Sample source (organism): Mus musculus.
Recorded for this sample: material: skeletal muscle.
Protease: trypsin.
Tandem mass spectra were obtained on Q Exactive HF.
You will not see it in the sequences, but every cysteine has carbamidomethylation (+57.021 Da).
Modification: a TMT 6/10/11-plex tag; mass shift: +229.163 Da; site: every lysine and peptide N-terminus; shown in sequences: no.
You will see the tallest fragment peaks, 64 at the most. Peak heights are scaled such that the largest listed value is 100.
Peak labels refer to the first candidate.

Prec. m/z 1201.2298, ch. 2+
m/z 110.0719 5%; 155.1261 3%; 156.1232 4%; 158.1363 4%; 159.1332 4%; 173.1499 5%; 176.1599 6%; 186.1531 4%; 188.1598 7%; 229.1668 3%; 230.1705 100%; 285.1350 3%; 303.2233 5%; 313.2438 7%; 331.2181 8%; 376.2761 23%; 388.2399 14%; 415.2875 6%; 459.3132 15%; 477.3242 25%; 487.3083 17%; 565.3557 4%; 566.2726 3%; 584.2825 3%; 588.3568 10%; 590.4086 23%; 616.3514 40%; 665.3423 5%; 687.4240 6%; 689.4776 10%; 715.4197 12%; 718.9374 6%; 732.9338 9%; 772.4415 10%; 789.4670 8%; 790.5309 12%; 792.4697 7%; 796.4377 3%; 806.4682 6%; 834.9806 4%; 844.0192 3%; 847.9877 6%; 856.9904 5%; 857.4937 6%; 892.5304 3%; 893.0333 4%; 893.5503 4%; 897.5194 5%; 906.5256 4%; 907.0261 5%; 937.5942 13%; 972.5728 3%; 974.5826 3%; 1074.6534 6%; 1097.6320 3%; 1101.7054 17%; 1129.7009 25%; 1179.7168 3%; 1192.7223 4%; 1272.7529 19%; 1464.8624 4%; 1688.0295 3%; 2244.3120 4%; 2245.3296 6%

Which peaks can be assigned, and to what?
ion	m/z
y1	376.2761
y2	477.3242
y3	590.4086
y4	689.4776
y5	790.5309
y6	937.5942
y7	1074.6534
y8^2	588.3568
y9	1272.7529
y11^2	844.0192
y12^2	893.5503
b1	331.2181
b2	388.2399
b3	487.3083
b4	616.3514
b5	715.4197
b6	772.4415
b7	1129.7009
b10	1464.8624
b10^2	732.9338
b11^2	806.4682
b12^2	856.9904
b13^2	906.5256
b12-H2O^2	847.9877
b13-H2O^2	897.5194
a1	303.2233
a3	459.3132
a5	687.4240
a7	1101.7054
parent-NH3^2	1192.7223
int HF	285.1350
int GK	415.2875
int PTHFT	584.2825
immonium H	110.0719
whole tag	230.1705
b12^2 M+1	857.4937
b13^2 M+1	907.0261

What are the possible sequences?
TGVEVGKPTHFTVLTK
Reliability: high
Alternatives: none found

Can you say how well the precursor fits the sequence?
The m/z calculates to 1201.2247, so the error is +4.2 ppm.